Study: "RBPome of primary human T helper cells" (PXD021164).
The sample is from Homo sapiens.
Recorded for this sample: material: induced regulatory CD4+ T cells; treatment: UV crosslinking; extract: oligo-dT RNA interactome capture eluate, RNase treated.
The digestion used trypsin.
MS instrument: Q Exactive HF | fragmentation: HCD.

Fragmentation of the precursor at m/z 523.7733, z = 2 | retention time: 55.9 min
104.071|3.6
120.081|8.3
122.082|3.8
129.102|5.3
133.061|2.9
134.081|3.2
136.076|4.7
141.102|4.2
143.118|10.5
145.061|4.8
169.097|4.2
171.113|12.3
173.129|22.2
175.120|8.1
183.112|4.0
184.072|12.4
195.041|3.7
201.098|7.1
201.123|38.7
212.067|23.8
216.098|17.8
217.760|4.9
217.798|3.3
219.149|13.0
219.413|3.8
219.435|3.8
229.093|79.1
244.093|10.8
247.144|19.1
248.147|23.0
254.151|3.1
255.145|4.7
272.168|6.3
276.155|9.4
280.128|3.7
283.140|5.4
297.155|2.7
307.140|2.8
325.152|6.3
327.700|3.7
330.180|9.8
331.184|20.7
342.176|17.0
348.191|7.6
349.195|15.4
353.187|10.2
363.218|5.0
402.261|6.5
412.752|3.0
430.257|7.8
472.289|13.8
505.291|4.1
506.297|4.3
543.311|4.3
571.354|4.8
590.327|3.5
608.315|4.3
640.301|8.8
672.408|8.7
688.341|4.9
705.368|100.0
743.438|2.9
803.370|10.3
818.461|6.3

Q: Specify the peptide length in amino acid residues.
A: Length: 9 residues.

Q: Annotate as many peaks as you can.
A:
F immonium: 120.081
y1: 175.120
a2: 201.098
b2-17: 212.067
b2: 229.093
int(PAN): 283.140
b3-17: 325.152
b3: 342.176
y6^2: 353.187
y5: 608.315
y6-17: 688.341
y6: 705.368
y7: 818.461

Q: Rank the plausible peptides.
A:
  NNIPANFTR 0.98

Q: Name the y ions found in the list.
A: y1, y5, y6 and y7.

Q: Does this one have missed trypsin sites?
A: Count: 0.

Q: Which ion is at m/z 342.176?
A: You are looking at b3 at m/z 342.176, which corresponds to the first 3 residues (NNI), charge 1+.

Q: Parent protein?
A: UAP56-interacting factor (FYTTD1, Q96QD9), residues 167 to 175.